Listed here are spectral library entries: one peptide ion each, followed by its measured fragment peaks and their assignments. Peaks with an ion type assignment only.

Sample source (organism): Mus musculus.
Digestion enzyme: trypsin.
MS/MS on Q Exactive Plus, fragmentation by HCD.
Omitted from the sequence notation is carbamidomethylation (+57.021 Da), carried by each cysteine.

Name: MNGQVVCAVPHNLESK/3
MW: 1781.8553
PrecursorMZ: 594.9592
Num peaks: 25
129.102 60 y1-H2O
130.087 13 y1-NH3
133.042 9 imm(C(cam))
147.112 24 y1
229.064 8 b2-NH3
234.145 19 y2
246.090 13 b2
285.156 10 int GQV
300.130 7 int NGQ
303.112 12 b3
331.143 29 int VCA
412.716 10 y7(2+)
414.141 7 b4-NH3
430.211 9 int VVCA
462.245 9 y8(2+)
577.786 8 y10(2+)
590.315 15 y5
727.372 10 y6
806.416 9 y7-H2O
824.426 100 y7
976.511 17 y9-H2O
977.496 9 y9-NH3
994.531 9 y9
1154.564 18 y10
1253.636 10 y11
Probability: 99%

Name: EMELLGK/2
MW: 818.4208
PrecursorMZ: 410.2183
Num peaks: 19
84.045 10 imm(E-H2O)
84.081 24 imm(K-NH3)
86.097 100 imm(L/I)
101.107 2 imm(K)
102.055 12 a1
104.053 4 imm(M)
129.102 24 y1-H2O
130.086 9 y1-NH3
147.112 16 y1
186.123 6 y2-H2O
187.108 5 y2-NH3
204.134 21 y2
233.095 3 a2
243.079 4 b2-H2O
317.217 9 y3
372.122 6 b3-H2O
430.303 4 y4
541.334 4 y5-H2O
559.342 6 y5
Probability: 99%

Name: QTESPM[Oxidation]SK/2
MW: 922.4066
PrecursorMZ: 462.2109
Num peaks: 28
70.066 16 imm(P)
74.061 7 imm(T)
84.045 31 imm(E-H2O)
84.082 22 imm(K-NH3)
101.072 27 a1
102.056 57 imm(E)
129.103 23 y1-H2O
130.087 7 y1-NH3
147.113 22 y1
202.120 6 a2
212.103 9 b2-H2O
213.087 22 b2-NH3
216.135 6 y2-H2O
230.114 6 b2
234.145 28 y2
239.621 7 y4(2+)
381.178 6 y3
414.237 29 y4-CH4SO
428.180 7 b4-H2O
453.207 52 precursor-H2O(2+)
460.225 8 y4-H2O
478.234 100 y4
501.268 6 y5-CH4SO
547.256 5 y5-H2O
565.266 43 y5
630.311 9 y6-CH4SO
676.293 11 y6-H2O
694.309 27 y6
Probability: 99%